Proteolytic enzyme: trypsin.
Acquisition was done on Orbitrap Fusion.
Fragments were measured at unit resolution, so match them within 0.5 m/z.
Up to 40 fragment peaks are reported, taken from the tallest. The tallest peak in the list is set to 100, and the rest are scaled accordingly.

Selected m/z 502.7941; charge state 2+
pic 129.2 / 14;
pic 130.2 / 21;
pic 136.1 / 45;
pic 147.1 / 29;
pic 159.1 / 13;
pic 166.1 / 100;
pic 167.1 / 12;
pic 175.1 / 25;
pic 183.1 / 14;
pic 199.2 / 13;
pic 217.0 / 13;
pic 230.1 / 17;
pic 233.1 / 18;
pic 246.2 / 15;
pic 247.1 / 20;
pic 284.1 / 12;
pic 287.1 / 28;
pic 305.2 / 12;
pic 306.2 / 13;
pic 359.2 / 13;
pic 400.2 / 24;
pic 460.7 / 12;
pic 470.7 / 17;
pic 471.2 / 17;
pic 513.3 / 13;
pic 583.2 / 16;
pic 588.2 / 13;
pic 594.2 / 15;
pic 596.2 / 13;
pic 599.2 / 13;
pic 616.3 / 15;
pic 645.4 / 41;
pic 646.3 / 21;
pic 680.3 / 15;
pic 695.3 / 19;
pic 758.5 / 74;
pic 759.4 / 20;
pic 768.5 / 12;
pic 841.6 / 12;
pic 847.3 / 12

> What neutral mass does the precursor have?
1003.574 Da, from (m/z − 1.00728) × 2.

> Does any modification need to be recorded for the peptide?
Yep: oxidation on M2.

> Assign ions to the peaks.
y1 +K: 147.1
y2 +V: 246.2
y3 +L: 359.2
y5 +TQ: 588.2
y6 +G: 645.4
y7 +I: 758.5
b2 +VM[Oxidation]: 247.1

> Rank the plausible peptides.
- VM[Oxidation]IGTQLVK [0.99]

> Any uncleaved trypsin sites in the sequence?
No missed cleavages.

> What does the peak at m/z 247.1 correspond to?
m/z 247.1 is b2: the first 2 residues (VM), charge 1+.

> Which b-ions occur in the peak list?
b2.

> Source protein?
Methyl-accepting chemotaxis sensory transducer with GAF sensor (Tery_0715, Q118C6), residues 1223 to 1231.